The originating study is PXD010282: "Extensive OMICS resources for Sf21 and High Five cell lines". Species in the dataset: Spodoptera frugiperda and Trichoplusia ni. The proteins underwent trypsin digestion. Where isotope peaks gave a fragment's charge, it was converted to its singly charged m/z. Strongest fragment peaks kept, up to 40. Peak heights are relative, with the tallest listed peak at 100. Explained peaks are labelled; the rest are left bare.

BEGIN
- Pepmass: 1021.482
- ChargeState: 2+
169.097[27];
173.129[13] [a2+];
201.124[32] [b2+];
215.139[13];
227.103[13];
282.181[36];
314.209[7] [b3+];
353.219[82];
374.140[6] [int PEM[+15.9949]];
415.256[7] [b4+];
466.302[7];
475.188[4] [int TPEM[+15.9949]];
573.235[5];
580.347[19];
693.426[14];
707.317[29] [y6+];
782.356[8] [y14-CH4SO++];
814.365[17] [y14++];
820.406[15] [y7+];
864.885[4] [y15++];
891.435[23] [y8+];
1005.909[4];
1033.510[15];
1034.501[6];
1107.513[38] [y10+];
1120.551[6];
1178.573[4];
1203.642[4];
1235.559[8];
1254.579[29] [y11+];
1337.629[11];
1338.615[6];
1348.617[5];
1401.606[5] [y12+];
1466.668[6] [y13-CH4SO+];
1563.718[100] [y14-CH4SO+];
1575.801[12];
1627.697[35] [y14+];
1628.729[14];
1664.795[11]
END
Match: SLITPEM[+15.9949]FSEAISEAMNR - 99%
PTMs: oxidation on M7
Elemental formula: C86H140N22O31S2
Monoisotopic mass: 2040.9496 Da
Matched intensity: 54%
Bond coverage: 9 of 17
Protein: Ubiquitin-like protein 7 (LOC113503372, A0A7E5WJV0)
Residues: 292-309